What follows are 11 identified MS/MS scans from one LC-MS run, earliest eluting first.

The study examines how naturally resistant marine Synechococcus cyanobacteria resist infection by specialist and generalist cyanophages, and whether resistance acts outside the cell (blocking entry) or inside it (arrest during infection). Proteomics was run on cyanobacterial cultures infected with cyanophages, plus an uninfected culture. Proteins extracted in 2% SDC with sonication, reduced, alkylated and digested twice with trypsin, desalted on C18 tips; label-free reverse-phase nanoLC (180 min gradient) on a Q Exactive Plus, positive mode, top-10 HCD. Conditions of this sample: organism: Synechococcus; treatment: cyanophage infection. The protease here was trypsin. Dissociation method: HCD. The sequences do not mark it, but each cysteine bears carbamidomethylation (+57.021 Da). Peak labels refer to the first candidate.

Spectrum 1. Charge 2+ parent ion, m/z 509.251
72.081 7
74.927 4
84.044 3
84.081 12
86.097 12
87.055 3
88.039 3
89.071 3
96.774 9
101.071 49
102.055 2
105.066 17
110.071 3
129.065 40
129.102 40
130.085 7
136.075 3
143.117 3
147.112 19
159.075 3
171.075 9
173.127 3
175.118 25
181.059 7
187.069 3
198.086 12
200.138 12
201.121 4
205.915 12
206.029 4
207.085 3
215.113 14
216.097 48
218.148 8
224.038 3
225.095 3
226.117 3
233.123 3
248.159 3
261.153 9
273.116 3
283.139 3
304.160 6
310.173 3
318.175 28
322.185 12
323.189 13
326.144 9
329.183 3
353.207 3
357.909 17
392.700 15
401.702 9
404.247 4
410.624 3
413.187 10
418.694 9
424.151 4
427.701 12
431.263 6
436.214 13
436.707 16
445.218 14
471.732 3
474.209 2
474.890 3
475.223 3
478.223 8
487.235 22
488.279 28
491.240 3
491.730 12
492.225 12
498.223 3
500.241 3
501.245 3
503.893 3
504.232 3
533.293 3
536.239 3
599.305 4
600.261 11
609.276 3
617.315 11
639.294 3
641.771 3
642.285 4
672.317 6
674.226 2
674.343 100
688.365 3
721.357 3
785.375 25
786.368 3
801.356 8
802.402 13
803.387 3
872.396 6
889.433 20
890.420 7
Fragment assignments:
ion	m/z
Imm-E-H2O	84.044
Imm-K-NH3	84.081
Imm-L/I	86.097
Imm-N	87.055
a2	101.071
Imm-E	102.055
b2	129.065
y1-H2O	129.102
y1-NH3	130.085
y1	147.112
int(AS)	159.075
int(GE)	187.069
b3-H2O	198.086
b3	216.097
y2	261.153
int(SQG)	273.116
y3	318.175
b4-H2O	326.144
y8-H2O 2+	392.700
y8 2+	401.702
y4	431.263
y9-H2O 2+	436.214
y9-NH3 2+	436.707
y9 2+	445.218
y10-H2O 2+	471.732
y5	488.279
precursor-H2O 2+	500.241
y6-H2O	599.305
y6	617.315
y7	674.343
y8-NH3	785.375
y8	802.402
y9-NH3	872.396
y9	889.433
Proposed peptide: GASQGEGLGNK (99%)
Molecular formula: C40H68N14O17
Calculated mass: 1016.4887 Da
Share of listed intensity explained: 59%
Measured neutral mass: 1016.487 Da
Residues whose order the peaks leave open: G1-A2

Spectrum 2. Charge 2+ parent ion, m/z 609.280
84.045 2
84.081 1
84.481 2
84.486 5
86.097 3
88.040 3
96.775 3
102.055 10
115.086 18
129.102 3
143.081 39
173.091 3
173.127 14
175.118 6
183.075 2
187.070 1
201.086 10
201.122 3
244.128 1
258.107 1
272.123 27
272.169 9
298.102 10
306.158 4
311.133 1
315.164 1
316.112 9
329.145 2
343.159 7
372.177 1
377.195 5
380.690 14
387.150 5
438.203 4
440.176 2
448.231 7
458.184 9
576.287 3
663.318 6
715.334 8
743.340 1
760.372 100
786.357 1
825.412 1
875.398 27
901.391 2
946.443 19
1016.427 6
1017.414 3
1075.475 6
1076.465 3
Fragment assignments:
ion	m/z
Imm-E-H2O	84.045
Imm-D	88.040
Imm-E	102.055
a2	115.086
b2	143.081
int(AE-CO)	173.091
y1	175.118
int(AE-H2O)	183.075
int(AD)	187.070
int(AE)	201.086
a3	244.128
b3	272.123
int(EAD-H2O)	298.102
y2	306.158
a4	315.164
int(EAD)	316.112
b4	343.159
y7-NH3 2+	372.177
y3	377.195
y7 2+	380.690
int(AEAD)	387.150
y8 2+	438.203
b5-H2O	440.176
y4	448.231
b5	458.184
y5	576.287
y6	663.318
y7-NH3	743.340
y7	760.372
y8	875.398
y9	946.443
y10	1075.475
Proposed peptide: AAEADPSQAAMR (99%)
Molecular formula: C48H80N16O19S
Calculated mass: 1216.5506 Da
Share of listed intensity explained: 84%
Measured neutral mass: 1216.545 Da
Residues whose order the peaks leave open: none

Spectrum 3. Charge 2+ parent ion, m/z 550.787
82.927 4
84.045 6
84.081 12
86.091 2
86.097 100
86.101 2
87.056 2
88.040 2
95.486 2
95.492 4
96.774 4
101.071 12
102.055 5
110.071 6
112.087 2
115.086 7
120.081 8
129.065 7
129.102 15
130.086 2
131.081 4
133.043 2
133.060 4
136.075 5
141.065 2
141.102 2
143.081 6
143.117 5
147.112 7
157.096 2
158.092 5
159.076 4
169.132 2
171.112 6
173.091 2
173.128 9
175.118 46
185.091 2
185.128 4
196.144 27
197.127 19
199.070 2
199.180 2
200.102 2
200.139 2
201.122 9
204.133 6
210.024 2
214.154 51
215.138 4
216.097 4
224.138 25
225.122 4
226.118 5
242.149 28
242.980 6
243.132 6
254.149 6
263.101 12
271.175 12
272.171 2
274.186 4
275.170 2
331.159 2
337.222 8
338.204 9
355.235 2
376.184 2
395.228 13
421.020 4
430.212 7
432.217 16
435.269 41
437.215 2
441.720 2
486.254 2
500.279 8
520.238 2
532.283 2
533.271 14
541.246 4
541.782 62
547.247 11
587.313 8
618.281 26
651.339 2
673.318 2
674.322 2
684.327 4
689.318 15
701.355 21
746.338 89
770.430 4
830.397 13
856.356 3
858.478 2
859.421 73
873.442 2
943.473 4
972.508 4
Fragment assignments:
ion	m/z
Imm-E-H2O	84.045
Imm-L/I	86.097
Imm-D	88.040
a1	101.071
Imm-E	102.055
Imm-R-NH3	112.087
int(AA-CO)	115.086
int(GA)	129.065
int(AA)	143.081
int(IG-CO)	143.117
y1-NH3	158.092
int(IG)	171.112
y1	175.118
int(GAA)	200.102
a2	214.154
b2-H2O	224.138
b2-NH3	225.122
b2	242.149
b3-H2O	337.222
b3-NH3	338.204
b3	355.235
b4-NH3	395.228
y8 2+	430.212
y3	432.217
precursor-H2O 2+	541.782
y4	547.247
y5	618.281
b7-H2O	651.339
y6	689.318
y7	746.338
y8	859.421
y9	972.508
Proposed peptide: QIIGAADQER (99%)
Molecular formula: C45H77N15O17
Calculated mass: 1099.5622 Da
Share of listed intensity explained: 62%
Measured neutral mass: 1099.559 Da
Residues whose order the peaks leave open: Q8-E9

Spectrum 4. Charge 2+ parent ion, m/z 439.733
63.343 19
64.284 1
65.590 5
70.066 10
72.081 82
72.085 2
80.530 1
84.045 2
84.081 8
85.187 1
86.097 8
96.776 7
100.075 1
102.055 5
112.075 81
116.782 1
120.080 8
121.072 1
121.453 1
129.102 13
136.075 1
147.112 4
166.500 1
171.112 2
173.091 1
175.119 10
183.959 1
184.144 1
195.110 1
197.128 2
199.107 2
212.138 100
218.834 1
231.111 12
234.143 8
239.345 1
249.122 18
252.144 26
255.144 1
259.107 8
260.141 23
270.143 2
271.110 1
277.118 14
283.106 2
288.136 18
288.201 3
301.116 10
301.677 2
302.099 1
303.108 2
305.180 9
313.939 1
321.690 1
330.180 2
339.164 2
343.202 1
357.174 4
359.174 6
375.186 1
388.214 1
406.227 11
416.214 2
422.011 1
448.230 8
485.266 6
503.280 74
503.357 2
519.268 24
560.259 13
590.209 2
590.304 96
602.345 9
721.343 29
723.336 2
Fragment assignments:
ion	m/z
Imm-P	70.066
Imm-V	72.081
Imm-E-H2O	84.045
Imm-K-NH3	84.081
a1	102.055
Imm-F	120.080
y1-H2O	129.102
y1	147.112
y2	234.143
a2	249.122
y5 2+	252.144
b2-H2O	259.107
int(PTA)	270.143
b2	277.118
y6 2+	301.677
y3	305.180
int(PTAS)	357.174
y4-H2O	388.214
y4	406.227
y5-H2O	485.266
y5	503.280
y6	602.345
Proposed peptide: EFVPTASK (99%)
Molecular formula: C40H63N9O13
Calculated mass: 877.4545 Da
Share of listed intensity explained: 38%
Measured neutral mass: 877.451 Da
Residues whose order the peaks leave open: E1-F2

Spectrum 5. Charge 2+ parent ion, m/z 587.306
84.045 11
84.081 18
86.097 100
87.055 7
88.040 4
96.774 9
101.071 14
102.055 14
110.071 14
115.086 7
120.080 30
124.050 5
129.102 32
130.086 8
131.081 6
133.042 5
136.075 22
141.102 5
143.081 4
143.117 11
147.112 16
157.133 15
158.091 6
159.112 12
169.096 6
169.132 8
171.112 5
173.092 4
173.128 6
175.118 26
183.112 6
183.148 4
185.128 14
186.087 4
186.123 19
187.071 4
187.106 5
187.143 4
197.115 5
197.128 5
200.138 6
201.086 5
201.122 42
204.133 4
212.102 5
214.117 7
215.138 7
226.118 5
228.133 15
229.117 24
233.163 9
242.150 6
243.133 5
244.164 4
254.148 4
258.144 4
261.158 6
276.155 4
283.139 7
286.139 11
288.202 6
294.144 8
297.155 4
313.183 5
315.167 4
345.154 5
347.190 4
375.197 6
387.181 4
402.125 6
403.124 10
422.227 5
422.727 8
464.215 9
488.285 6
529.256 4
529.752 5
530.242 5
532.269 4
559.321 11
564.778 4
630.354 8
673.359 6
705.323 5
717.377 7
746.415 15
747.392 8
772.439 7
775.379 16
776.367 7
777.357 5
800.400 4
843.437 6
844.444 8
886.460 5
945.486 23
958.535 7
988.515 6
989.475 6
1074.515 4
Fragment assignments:
ion	m/z
Imm-E-H2O	84.045
Imm-K-NH3	84.081
Imm-L/I	86.097
Imm-D	88.040
Imm-E	102.055
y1-H2O	129.102
y1-NH3	130.086
y1	147.112
a2	201.122
b2	229.117
a3	258.144
b3	286.139
y10-NH3 2+	529.256
y10-NH3 2+ isotope	529.752
y7	775.379
y9	945.486
Proposed peptide: VEGIDDADVLK (90%)
Molecular formula: C50H84N12O20
Calculated mass: 1172.5925 Da
Share of listed intensity explained: 35%
Measured neutral mass: 1172.597 Da
Residues whose order the peaks leave open: V1-E2, D5-L10

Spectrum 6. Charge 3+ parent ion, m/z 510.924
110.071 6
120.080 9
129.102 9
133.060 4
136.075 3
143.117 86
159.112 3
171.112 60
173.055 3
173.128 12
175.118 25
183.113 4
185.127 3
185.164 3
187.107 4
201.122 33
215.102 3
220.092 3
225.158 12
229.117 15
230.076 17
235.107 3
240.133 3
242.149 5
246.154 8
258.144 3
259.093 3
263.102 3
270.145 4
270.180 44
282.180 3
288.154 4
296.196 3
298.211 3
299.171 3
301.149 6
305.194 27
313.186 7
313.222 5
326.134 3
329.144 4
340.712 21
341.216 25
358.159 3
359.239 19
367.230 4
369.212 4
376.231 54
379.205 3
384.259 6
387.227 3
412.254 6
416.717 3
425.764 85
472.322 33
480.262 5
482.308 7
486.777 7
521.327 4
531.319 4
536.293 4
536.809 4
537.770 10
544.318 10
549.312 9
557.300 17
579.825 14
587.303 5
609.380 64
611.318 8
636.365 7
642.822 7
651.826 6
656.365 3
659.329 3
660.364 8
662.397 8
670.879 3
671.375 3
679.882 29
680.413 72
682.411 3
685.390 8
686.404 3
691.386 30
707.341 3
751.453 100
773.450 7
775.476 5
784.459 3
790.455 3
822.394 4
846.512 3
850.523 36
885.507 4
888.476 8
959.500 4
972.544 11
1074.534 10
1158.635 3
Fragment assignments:
ion	m/z
y1	175.118
a2	201.122
b2	229.117
b3	358.159
y6 2+	387.227
y8 2+	480.262
y4	531.319
y9 2+	537.770
y10 2+	587.303
y11-H2O 2+	642.822
y11 2+	651.826
y5	660.364
y12-H2O 2+	707.341
y6	773.450
y7	888.476
y8	959.500
y9	1074.534
Proposed peptide: VEEVDADLEDLKR (90%)
Molecular formula: C64H107N17O26
Calculated mass: 1529.7573 Da
Share of listed intensity explained: 12%
Measured neutral mass: 1529.750 Da
Residues whose order the peaks leave open: V1-E2, D10-K12
Likely co-fragmented peptide: DGGVFQQLR (2+), giving b2 173.055, b3 230.076, b4 329.144, y4 544.318, y5 691.386, y6 790.455

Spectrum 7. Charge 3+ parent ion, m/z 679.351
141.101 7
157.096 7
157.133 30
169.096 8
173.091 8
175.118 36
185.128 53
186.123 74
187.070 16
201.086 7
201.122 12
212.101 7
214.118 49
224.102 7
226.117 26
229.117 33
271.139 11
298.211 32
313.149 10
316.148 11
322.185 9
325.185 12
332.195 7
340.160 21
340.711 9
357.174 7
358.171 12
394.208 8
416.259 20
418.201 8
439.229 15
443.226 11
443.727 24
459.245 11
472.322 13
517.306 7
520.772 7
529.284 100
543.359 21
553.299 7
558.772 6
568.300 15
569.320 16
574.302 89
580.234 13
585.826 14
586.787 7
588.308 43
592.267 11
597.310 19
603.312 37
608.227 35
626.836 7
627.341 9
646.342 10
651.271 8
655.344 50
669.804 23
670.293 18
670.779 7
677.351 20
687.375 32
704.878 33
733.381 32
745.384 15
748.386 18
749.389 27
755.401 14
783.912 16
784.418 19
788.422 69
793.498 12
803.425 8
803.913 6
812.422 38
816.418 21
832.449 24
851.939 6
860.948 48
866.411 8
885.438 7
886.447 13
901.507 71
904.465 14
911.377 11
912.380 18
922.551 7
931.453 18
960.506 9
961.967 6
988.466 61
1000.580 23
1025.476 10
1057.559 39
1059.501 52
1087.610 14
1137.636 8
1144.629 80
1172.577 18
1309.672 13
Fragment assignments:
ion	m/z
y1	175.118
a2	201.122
int(PGG)	212.101
b2	229.117
int(ALL)	298.211
int(PGGT)	313.149
b3	316.148
int(IHA)	322.185
y6-NH3 2+	332.195
y6 2+	340.711
y4	472.322
y5	543.359
y10 2+	569.320
y17 3+	574.302
y18 3+	603.312
y11 2+	626.836
y11 2+ isotope	627.341
y12-H2O 2+	646.342
y12 2+	655.344
y13 2+	704.878
y14 2+	755.401
y15 2+	783.912
y15 2+ isotope	784.418
y7	793.498
y16-H2O 2+	803.425
y16-NH3 2+	803.913
y16 2+	812.422
y17-H2O 2+	851.939
y17 2+	860.948
b18-NH3 2+	866.411
y18 2+	904.465
y8	922.551
y10	1137.636
y12	1309.672
Proposed peptide: IDSPGGTVGDSQEIHAALLR (99%)
Molecular formula: C86H142N26O31
Calculated mass: 2035.0334 Da
Share of listed intensity explained: 31%
Measured neutral mass: 2035.031 Da
Residues whose order the peaks leave open: I1-D2, S11-Q12, A17-L19
Likely co-fragmented peptide: GELPQVSEALASR (2+), giving b2 187.070, y5 517.306, y7 733.381, y8 832.449, y9 960.506, y10 1057.559

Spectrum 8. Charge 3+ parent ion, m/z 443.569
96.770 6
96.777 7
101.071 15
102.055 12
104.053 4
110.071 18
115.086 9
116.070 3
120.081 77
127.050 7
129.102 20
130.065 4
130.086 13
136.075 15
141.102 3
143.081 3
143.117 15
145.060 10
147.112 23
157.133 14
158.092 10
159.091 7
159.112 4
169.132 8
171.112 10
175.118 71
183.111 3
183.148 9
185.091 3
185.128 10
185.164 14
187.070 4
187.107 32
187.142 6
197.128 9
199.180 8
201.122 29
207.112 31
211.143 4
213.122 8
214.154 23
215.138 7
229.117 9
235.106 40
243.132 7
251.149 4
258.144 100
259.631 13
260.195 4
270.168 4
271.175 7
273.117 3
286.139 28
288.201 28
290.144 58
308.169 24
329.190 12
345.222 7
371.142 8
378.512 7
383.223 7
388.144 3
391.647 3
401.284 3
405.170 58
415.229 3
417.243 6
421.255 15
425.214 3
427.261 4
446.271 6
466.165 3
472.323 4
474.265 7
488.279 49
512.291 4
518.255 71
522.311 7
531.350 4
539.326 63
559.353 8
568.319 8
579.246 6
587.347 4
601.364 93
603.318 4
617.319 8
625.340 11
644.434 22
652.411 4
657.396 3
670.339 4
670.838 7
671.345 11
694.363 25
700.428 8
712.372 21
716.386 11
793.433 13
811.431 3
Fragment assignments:
ion	m/z
Imm-H	110.071
Imm-F	120.081
a2	143.117
y1-NH3	158.092
b2	171.112
y1	175.118
y4 2+	259.631
y2-NH3	273.117
y2	290.144
b3	308.169
y3-NH3	388.144
y3	405.170
b4	421.255
y4	518.255
b5	568.319
y5	617.319
b6	625.340
b7-H2O	694.363
b7	712.372
b8-H2O	793.433
b8	811.431
Proposed peptide: AVHLFGSVLDDR (99%)
Molecular formula: C59H93N17O18
Calculated mass: 1327.6884 Da
Share of listed intensity explained: 34%
Measured neutral mass: 1327.685 Da
Residues whose order the peaks leave open: A1-V2

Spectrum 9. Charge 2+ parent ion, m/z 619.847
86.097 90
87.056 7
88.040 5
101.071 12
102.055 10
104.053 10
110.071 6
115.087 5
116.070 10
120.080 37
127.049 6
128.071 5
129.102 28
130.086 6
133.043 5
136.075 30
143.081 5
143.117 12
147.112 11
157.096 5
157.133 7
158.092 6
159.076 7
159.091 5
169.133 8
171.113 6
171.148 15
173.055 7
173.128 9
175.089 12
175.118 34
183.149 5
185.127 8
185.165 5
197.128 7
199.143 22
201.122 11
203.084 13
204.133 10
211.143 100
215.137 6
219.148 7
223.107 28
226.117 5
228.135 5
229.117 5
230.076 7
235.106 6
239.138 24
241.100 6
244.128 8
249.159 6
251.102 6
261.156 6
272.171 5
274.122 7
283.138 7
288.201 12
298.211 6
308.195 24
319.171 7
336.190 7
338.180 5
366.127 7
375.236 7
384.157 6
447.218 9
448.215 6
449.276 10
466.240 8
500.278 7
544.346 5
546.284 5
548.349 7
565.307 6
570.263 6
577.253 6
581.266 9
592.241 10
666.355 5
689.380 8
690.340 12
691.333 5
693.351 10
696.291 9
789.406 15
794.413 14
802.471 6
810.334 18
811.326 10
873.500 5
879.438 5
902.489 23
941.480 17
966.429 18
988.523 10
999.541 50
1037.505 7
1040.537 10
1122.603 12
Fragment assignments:
ion	m/z
Imm-L/I	86.097
Imm-F	120.080
Imm-Y	136.075
y1-NH3	158.092
a2	171.148
y1	175.118
b2	199.143
b3	298.211
y5	565.307
y6	666.355
y8	794.413
y9	941.480
Proposed peptide: VVVFGATGYIGR (99%)
Molecular formula: C58H91N15O15
Calculated mass: 1237.6819 Da
Share of listed intensity explained: 24%
Measured neutral mass: 1237.679 Da
Residues whose order the peaks leave open: G5-A6, G8-G11

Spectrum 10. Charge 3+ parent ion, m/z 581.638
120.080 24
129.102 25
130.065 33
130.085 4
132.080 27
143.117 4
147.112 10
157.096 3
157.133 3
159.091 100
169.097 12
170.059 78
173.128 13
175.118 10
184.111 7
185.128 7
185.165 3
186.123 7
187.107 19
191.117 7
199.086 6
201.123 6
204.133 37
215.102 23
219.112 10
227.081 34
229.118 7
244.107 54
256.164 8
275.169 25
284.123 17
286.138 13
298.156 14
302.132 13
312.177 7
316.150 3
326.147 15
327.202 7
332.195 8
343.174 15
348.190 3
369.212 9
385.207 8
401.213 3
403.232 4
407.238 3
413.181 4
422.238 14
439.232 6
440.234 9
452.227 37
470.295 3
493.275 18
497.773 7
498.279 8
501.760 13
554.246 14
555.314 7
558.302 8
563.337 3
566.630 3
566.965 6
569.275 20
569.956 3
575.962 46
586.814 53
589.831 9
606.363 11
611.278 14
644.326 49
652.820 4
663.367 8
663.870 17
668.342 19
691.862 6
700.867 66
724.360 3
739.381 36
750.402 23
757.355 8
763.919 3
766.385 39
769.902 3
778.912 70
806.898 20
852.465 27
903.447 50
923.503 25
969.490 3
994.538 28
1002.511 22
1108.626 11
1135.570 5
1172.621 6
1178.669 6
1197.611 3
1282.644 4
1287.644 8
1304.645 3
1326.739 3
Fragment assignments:
ion	m/z
Imm-F	120.080
y1-H2O	129.102
y1-NH3	130.085
y1	147.112
int(GV)	157.096
int(LA-CO)	157.133
Imm-W	159.091
int(LA)	185.128
y2-H2O	186.123
y2-NH3	187.107
int(AF-CO)	191.117
int(LD-CO)	201.123
y2	204.133
int(AF)	219.112
int(LD)	229.118
b2	244.107
y3	275.169
int(LDG)	286.138
int(LAF)	332.195
b3	343.174
int(GVLD)	385.207
int(LAFA)	403.232
int(GLVH)	407.238
y4	422.238
y8 2+	452.227
y5	493.275
y9 2+	501.760
y10 2+	558.302
b10 2+	569.275
precursor-NH3 3+	575.962
y11 2+	586.814
y6	606.363
y12 2+	644.326
y13-H2O 2+	691.862
y13 2+	700.867
y14 2+	750.402
y7	766.385
y15-H2O 2+	769.902
y15 2+	778.912
y8	903.447
y9	1002.511
y11	1172.621
y12	1287.644
Proposed peptide: WGVLDGLVHCLAFAGK (99%)
Molecular formula: C81H123N21O20S
Calculated mass: 1741.8974 Da
Share of listed intensity explained: 59%
Measured neutral mass: 1741.892 Da
Residues whose order the peaks leave open: none

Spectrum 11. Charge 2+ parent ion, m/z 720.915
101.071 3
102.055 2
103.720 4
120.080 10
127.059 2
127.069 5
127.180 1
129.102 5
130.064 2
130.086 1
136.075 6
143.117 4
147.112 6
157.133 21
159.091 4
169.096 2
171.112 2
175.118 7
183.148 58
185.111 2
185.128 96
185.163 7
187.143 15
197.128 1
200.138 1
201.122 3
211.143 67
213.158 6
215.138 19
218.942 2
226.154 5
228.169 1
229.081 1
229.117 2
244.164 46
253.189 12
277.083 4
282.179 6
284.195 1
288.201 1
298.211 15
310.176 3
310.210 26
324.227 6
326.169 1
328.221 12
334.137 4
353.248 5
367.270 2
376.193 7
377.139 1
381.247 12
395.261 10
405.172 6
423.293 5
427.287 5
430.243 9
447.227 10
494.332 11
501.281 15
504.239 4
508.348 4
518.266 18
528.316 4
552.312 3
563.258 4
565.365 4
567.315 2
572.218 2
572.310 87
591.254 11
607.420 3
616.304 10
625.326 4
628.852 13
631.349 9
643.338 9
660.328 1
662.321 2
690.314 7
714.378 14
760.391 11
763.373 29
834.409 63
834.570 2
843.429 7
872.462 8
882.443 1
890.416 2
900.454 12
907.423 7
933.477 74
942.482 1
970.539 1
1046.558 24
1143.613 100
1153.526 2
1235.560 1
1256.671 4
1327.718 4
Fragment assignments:
ion	m/z
Imm-F	120.080
y1-H2O	129.102
y1-NH3	130.086
int(VA-CO)	143.117
y1	147.112
a2	157.133
Imm-W	159.091
int(VA)	171.112
int(LP-CO)	183.148
b2	185.128
int(LV-CO)	185.163
int(LP)	211.143
int(LV)	213.158
y2-H2O	226.154
y2	244.164
int(ALP)	282.179
int(LVA)	284.195
b3	298.211
int(PLV)	310.210
int(LPL)	324.227
int(AFD)	334.137
a4	367.270
int(PLVA)	381.247
b4	395.261
int(AFDA)	405.172
int(LPLV)	423.293
y3	430.243
y4	501.281
b5	508.348
int(PLVAF)	528.316
y10 2+	572.310
b6	607.420
y5	616.304
y11 2+	628.852
int(PLVAFD)	643.338
y6	763.373
y7	834.409
y8	933.477
y9	1046.558
y10	1143.613
Proposed peptide: LALPLVAFDAWPK (99%)
Molecular formula: C72H109N15O16
Calculated mass: 1439.8177 Da
Share of listed intensity explained: 75%
Measured neutral mass: 1439.815 Da
Residues whose order the peaks leave open: L1-A2